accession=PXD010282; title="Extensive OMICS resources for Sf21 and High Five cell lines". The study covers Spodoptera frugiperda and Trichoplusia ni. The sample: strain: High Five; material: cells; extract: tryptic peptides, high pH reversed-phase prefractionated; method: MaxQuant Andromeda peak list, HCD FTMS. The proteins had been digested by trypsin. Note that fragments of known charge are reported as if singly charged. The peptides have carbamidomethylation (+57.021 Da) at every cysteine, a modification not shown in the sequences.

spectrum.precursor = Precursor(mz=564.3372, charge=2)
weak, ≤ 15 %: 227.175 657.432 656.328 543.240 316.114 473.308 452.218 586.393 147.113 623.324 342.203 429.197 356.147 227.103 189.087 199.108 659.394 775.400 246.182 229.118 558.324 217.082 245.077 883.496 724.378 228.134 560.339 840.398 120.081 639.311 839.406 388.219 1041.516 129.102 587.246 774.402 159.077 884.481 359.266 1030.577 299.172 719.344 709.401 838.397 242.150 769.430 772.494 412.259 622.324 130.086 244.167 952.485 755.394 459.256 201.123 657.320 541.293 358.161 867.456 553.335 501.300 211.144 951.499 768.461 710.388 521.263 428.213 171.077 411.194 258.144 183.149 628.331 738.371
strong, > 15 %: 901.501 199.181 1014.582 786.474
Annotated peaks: 147.113 -> y1 | 246.182 -> y2 | 359.266 -> y3 | 473.308 -> y4 | 586.393 -> y5 | 657.432 -> y6 | 786.474 -> y7 | 901.501 -> y8 | 1014.582 -> y9 | 227.175 -> b2 | 342.203 -> b3 | 129.102 -> y1-H2O | 130.086 -> y1-NH3 | 768.461 -> y7-H2O | 883.496 -> y8-H2O | 884.481 -> y8-NH3 | 199.181 -> a2 | 201.123 -> internal-LD-CO | 217.082 -> internal-DE-CO | 228.134 -> internal-LN | 229.118 -> internal-LD | 245.077 -> internal-DE | 299.172 -> internal-ALN | 316.114 -> internal-DEA | 358.161 -> internal-LDE | 412.259 -> internal-ALNI | 428.213 -> internal-EALN | 429.197 -> internal-LDEA
Candidate peptides:
- LLDEALNIVK | very high
Modifications: none; Elemental formula: C51H90N12O16; Monoisotopic mass: 1126.6598 Da; Error: +0.1 ppm; Matched intensity: 68%; Bond coverage: 9 of 9; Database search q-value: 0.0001; From protein: Vacuolar protein sorting-associated protein 35 (LOC113494390, A0A7E5VJJ9); Measured neutral mass: 1126.660 Da; Order not shown by the fragments: none